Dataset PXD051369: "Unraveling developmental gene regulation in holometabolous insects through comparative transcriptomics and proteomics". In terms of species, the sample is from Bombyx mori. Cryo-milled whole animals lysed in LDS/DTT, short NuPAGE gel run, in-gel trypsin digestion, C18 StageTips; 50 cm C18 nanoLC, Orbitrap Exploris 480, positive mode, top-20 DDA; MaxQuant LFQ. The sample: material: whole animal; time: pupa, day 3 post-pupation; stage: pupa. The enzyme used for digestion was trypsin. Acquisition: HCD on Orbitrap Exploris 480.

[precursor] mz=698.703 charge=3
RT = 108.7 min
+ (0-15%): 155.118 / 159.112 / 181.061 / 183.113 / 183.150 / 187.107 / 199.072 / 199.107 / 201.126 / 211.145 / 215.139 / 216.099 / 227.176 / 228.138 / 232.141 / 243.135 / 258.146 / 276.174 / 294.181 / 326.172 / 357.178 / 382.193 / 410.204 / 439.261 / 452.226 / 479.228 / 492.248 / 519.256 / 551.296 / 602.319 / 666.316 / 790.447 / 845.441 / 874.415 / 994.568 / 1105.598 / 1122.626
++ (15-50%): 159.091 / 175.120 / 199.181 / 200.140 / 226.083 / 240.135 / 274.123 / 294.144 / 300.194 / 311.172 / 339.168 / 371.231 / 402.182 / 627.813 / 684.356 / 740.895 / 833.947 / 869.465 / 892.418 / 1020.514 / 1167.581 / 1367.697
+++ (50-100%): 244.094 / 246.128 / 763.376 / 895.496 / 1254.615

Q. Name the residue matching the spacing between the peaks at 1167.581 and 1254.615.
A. The residue matching the gap of 87.034 is serine (S), residue mass 87.032.

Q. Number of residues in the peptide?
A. Length: 19 residues.

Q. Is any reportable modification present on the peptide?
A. No modification to report.

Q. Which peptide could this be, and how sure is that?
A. ENIASVLISFKEPFGTEGR
Certainty: 99%
Other contenders: none close

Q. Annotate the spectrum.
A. 159.11 is internal SV-CO, 175.12 is y1, 183.11 is internal IS-H2O, 187.11 is internal SV, 199.18 is internal LI-CO, 201.13 is internal IS, 216.10 is a2, 226.08 is b2-H2O, 227.18 is internal LI, 232.14 is y2, 240.14 is internal KE-H2O, 244.09 is b2, 258.15 is internal KE, 276.17 is internal FK, 300.19 is internal SVL, 339.17 is b3-H2O, 357.18 is b3, 371.23 is internal IASV, 382.19 is y7 2+, 410.20 is b4-H2O, 492.25 is internal SFKE, 519.26 is y5, 627.81 is y11 2+, 666.32 is y6, 684.36 is y12 2+, 740.90 is y13 2+, 763.38 is y7, 833.95 is y15 2+, 869.47 is y16 2+, 874.42 is y8-H2O, 892.42 is y8, 1020.51 is y9, 1167.58 is y10, 1254.62 is y11, 1367.70 is y12

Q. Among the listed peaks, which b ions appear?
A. b2 and b3.

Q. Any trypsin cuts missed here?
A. The sequence shows 1: after K11.

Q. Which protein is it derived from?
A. Glucose-6-phosphate 1-dehydrogenase (101746394, A0A8R2AV25), residues 207 to 225 (not unique: other genes encoding it, 1).

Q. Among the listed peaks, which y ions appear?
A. y1, y2, y5, y6, y7, y8, y9, y10, y11, y12, y13, y15 and y16.